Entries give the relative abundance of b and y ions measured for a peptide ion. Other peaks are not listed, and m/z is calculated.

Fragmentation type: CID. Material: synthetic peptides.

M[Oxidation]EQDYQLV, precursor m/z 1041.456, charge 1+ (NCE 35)
(924.377;100) b7
(811.293;41) b6
(683.234;20) b5
(520.171;10) b4
(765.378;6) y6
(405.144;5) b3

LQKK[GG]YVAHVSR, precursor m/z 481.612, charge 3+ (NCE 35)
(601.344;100) y9 2+
(537.296;46) y8 2+
(569.315;40) y5
(498.278;31) y4
(361.219;25) y3
(249.643;17) y4 2+
(242.150;15) b2
(541.809;15) b8 2+
(665.373;13) y10 2+
(285.161;10) y5 2+
(668.384;10) y6
(416.227;9) y7 2+
(262.151;8) y2
(591.343;8) b9 2+
(473.279;7) b7 2+
(831.447;6) y7
(175.119;4) y1
(334.696;4) y6 2+
(634.859;4) b10 2+
(388.227;3) b5 2+
(612.383;3) b4
(775.446;3) b5
(945.552;3) b7
(874.515;2) b6
(370.245;1) b3
(1073.585;1) y8

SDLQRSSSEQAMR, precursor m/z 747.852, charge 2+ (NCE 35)
(646.822;100) y11 2+
(895.394;7) y8
(505.255;6) y4
(990.449;5) b9
(721.330;3) y6
(1189.544;3) b11
(1320.585;3) b12
(590.280;2) y10 2+
(600.310;2) b5
(704.336;2) y12 2+
(808.362;2) y7
(1118.507;2) b10
(526.251;1) y9 2+
(687.342;1) b6

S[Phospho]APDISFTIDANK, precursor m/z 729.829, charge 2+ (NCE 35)
(610.812;100) y11 2+
(895.452;46) y8
(447.220;20) y4
(808.420;15) y7
(661.352;14) y6
(564.207;11) b5
(1008.536;8) y9
(560.304;7) y5
(451.122;5) b4
(332.193;4) y3
(1123.563;4) y10
(1220.616;4) y11
(261.156;3) y2
(448.230;3) y8 2+
(651.239;3) b6
(1312.546;3) b12
(1012.439;2) b9
(1127.466;2) b10
(239.043;1) b2
(504.772;1) y9 2+
(646.330;1) y12 2+
(1198.503;1) b11

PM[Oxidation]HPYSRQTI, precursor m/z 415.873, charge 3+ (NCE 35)
(432.732;100) y7 2+
(384.206;52) y6 2+
(382.154;44) b3
(604.341;24) y5
(557.759;21) b9 2+
(245.095;19) b2
(507.235;16) b8 2+
(233.150;13) y2
(574.779;11) y9 2+
(302.674;5) y5 2+
(132.102;4) y1
(321.639;4) b5 2+
(767.405;4) y6
(191.581;3) b3 2+
(361.208;3) y3
(501.262;3) y8 2+
(517.309;3) y4
(240.107;2) b4 2+
(259.158;2) y4 2+
(365.155;2) b6 2+
(443.205;2) b7 2+
(479.207;2) b4
(864.457;2) y7

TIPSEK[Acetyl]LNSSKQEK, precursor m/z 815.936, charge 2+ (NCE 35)
(708.870;100) y12 2+
(1416.733;5) y12
(706.373;2) y6
(933.500;2) y8
(1103.605;2) y9

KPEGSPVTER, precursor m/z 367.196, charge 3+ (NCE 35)
(405.209;100) y3
(298.656;45) b6 2+
(348.190;43) b7 2+
(355.198;34) b3
(499.251;18) b5
(301.169;17) y5 2+
(203.108;7) y3 2+
(304.162;6) y2
(398.714;6) b8 2+
(504.278;6) y4
(596.304;6) b6
(695.372;4) b7
(486.243;3) y9 2+
(175.119;2) y1
(463.235;2) b9 2+
(250.129;1) b5 2+
(437.717;1) y8 2+